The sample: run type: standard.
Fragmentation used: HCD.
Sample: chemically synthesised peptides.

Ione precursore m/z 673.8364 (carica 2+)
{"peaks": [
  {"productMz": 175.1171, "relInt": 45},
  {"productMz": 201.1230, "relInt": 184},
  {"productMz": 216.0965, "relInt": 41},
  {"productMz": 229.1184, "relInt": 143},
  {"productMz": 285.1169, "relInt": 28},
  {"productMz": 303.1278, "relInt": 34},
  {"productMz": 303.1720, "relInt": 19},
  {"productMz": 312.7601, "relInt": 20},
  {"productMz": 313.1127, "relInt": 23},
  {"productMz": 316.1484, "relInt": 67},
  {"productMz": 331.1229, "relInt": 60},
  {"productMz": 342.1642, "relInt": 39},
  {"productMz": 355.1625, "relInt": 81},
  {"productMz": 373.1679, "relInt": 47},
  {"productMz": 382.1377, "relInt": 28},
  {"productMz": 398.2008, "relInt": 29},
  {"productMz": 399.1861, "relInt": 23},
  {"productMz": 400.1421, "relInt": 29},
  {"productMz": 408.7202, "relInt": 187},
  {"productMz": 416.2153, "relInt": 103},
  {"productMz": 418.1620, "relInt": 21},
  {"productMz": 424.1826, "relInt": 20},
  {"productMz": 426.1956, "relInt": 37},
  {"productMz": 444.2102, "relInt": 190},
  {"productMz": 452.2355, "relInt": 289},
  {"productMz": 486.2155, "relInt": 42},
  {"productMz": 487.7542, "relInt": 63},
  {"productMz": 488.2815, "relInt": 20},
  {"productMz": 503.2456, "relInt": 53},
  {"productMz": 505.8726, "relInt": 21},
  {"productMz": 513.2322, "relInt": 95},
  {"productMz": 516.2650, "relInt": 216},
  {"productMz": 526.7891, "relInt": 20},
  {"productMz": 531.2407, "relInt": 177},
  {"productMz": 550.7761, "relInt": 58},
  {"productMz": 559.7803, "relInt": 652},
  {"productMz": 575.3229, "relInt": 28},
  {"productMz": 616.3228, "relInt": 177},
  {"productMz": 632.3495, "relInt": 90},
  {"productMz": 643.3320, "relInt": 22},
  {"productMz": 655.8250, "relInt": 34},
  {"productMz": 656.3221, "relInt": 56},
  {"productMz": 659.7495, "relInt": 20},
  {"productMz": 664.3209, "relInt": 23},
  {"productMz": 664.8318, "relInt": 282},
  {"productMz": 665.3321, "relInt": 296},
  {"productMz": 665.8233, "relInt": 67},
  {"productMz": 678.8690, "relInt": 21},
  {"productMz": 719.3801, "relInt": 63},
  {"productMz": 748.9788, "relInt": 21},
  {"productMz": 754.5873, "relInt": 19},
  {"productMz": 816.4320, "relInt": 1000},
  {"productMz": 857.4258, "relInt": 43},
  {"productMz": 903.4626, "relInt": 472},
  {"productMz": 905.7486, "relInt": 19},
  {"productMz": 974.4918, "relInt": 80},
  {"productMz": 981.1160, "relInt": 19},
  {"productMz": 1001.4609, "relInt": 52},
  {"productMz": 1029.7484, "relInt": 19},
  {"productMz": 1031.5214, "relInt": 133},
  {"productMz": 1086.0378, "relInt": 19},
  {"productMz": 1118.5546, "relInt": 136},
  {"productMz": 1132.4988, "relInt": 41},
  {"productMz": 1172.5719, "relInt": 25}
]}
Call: DLSGASPSGSGKQR - very high, 99%
Theoretical neutral mass: 1345.6586 Da
Precursor error: -0.3 ppm
Matched intensity: 85%
Neutral mass: 1345.658 Da
Residues whose order the peaks leave open: S10-Q13
Annotation:
* 175.1171 = y(1)
* 575.3229 = y(5)
* 632.3495 = y(6)
* 719.3801 = y(7)
* 816.4320 = y(8)
* 408.7202 = y(8)++
* 903.4626 = y(9)
* 452.2355 = y(9)++
* 974.4918 = y(10)
* 487.7542 = y(10)++
* 1031.5214 = y(11)
* 516.2650 = y(11)++
* 1118.5546 = y(12)
* 559.7803 = y(12)++
* 616.3228 = y(13)++
* 229.1184 = b(2)
* 316.1484 = b(3)
* 373.1679 = b(4)
* 444.2102 = b(5)
* 531.2407 = b(6)
* 550.7761 = y(12)-H2O++
* 355.1625 = b(4)-H2O
* 426.1956 = b(5)-H2O
* 513.2322 = b(6)-H2O
* 201.1230 = a(2)
* 416.2153 = a(5)
* 503.2456 = a(6)
* 664.8318 = precursor-H2O++
* 216.0965 = SGA internal
* 303.1278 = SGAS internal
* 665.3321 = precursor-H2O++ 13C